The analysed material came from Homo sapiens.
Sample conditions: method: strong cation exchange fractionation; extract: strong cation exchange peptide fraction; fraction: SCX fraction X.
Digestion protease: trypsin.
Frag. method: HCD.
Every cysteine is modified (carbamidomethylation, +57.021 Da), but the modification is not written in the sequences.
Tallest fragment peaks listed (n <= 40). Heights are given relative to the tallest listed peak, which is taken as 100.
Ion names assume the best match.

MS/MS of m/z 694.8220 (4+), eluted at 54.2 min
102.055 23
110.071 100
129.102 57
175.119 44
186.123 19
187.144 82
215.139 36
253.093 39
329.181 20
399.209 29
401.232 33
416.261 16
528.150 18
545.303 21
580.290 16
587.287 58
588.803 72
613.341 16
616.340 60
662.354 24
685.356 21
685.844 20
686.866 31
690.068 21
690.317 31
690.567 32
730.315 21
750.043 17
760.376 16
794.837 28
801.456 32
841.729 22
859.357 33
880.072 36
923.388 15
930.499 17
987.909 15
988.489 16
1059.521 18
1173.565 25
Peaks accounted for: 175.119 [y1]; 416.261 [y3]; 545.303 [y4]; 616.340 [y5]; 801.456 [y7]; 401.232 [y7^2]; 930.499 [y8]; 750.043 [y18^3]; 841.729 [y20^3]; 880.072 [y21^3]; 253.093 [b2]; 528.150 [b4]; 730.315 [b11^2]; 794.837 [b12^2]; 859.357 [b13^2]; 923.388 [b14^2]; 987.909 [b15^2]; 1173.565 [y19-NH3^2]; 690.068 [prec-H2O^4]; 690.317 [prec-NH3^4]; 186.123 [int. GK]; 329.181 [int. KAE]; 102.055 [imm E]; 110.071 [imm H]; 690.567 [prec-NH3^4 M+1]
Hits: {"HDCDLLREQYEEEQEGKAELQR selected as M+1": "strong, 90%"}
Formula: C114H179N35O44S
Calculated monoisotopic mass: 2774.2566 Da
Intensity explained: 59%
Measured neutral mass: 2775.259 Da (M+1 peak)
Order not shown by the fragments: C3-D4, L5-E11, G16-K17, L20-Q21